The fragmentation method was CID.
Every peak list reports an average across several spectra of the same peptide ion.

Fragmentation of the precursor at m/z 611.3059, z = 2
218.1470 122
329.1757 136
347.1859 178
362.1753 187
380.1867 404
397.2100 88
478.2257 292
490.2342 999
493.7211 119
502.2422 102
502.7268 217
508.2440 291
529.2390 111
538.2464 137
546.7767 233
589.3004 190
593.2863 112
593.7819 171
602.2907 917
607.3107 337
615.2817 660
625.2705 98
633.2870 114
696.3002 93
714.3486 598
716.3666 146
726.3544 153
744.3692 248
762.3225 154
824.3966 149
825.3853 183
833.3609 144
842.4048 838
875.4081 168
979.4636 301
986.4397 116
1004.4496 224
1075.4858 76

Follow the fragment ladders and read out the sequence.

At charge 2+, a precursor m/z of 611.3059 gives a neutral mass of 1220.597 Da.

The y series goes from the C-terminus, and its starting value is water plus a proton (19.018):
y2 218.1470: +199.1292 = a mass that would fit A + K
y3 347.1859: +129.0389 = E
y4 478.2257: +131.0398 = M
y5 615.2817: +137.0560 = H
y6 714.3486: +99.0669 = V
y7 842.4048: +128.0562 = Q
y8 979.4636: +137.0588 = H
Mass difference, last y ion to MH+: 242.14 = a mass that would fit E + L/I, or K + N

b series, reading in from the N-terminus, initial value a proton (1.007):
b ion 380.1867: +379.1794 = residues not identified by this step
b ion 508.2440: +128.0573 = Q
b ion 607.3107: +99.0667 = V
b ion 744.3692: +137.0585 = H
b ion 875.4081: +131.0389 = M
b ion 1004.4496: +129.0415 = E
b ion 1075.4858: +71.0362 = A
Difference between MH+ less water and the last b ion: 128.11 = K

Putting the steps together: <242.14>HQVHMEAK. This is not a full sequence.

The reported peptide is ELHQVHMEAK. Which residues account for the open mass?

242.14 Da is EL, whose residues add up to 242.127.
Its calculated mass is 1220.597 Da, and the precursor gives 1220.597.

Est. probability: 0.99
Identified fragments: 218.1470 y(2) +AK | 347.1859 y(3) +E | 478.2257 y(4) +M | 615.2817 y(5) +H | 714.3486 y(6) +V | 842.4048 y(7) +Q | 979.4636 y(8) +H | 490.2342 y(8)(2+) | 546.7767 y(9)(2+) +L | 380.1867 b(3) +ELH | 508.2440 b(4) +Q | 607.3107 b(5) +V | 744.3692 b(6) +H | 875.4081 b(7) +M | 1004.4496 b(8) +E | 502.7268 b(8)(2+) | 1075.4858 b(9) +A | 538.2464 b(9)(2+) | 329.1757 y(3)-H2O | 824.3966 y(7)-H2O | 825.3853 y(7)-NH3 | 362.1753 b(3)-H2O | 589.3004 b(5)-H2O | 726.3544 b(6)-H2O | 986.4397 b(8)-H2O | 493.7211 b(8)-H2O(2+) | 529.2390 b(9)-H2O(2+) | 716.3666 a(6) | 602.2907 parent-H2O(2+) | 502.2422 HQVH internal